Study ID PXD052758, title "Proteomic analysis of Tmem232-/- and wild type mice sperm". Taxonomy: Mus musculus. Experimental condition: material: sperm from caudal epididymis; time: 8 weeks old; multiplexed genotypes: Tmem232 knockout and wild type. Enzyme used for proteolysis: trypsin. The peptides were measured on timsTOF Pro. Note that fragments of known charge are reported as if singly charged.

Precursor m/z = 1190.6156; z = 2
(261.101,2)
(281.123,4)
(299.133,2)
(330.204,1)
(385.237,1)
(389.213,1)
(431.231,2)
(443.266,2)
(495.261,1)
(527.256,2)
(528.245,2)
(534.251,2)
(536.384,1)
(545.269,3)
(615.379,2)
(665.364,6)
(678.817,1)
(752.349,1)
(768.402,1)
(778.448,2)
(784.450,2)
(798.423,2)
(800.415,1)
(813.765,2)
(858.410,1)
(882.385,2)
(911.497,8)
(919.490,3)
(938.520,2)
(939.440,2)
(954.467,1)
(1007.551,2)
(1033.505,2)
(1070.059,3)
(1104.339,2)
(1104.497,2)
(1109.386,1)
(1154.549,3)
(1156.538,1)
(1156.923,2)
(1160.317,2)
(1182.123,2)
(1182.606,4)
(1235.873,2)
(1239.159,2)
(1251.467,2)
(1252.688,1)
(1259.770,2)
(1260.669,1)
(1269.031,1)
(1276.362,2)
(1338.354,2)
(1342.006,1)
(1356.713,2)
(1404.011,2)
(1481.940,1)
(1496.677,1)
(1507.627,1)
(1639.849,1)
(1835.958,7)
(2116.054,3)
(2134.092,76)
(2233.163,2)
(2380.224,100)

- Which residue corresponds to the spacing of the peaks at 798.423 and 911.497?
  Subtraction gives 113.074, which matches the residue mass of leucine or isoleucine (L/I) (113.084).

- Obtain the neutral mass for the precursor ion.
  The calculation (m/z − 1.00728) × 2 returns 2379.217 Da.

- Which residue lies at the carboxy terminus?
  Lysine (K).

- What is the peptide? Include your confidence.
  FVPSNPVGILTTSYC(+57.02)ELLQNK
Estimated probability: 99%
Competing matches: none in contention

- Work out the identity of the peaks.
  2380.224,precursor
2134.092,y19
911.497,b9
1835.958,y16
281.123,int PSN-H2O
1154.549,y9
2116.054,y19-H2O
545.269,b5
299.133,int PSN
798.423,b8
528.245,b5-NH3
2233.163,y20
615.379,y5
1182.123,precursor-NH3^2+
527.256,b5-H2O
431.231,b4
1007.551,b10-NH3
1639.849,y14
678.817,y11^2+
389.213,y3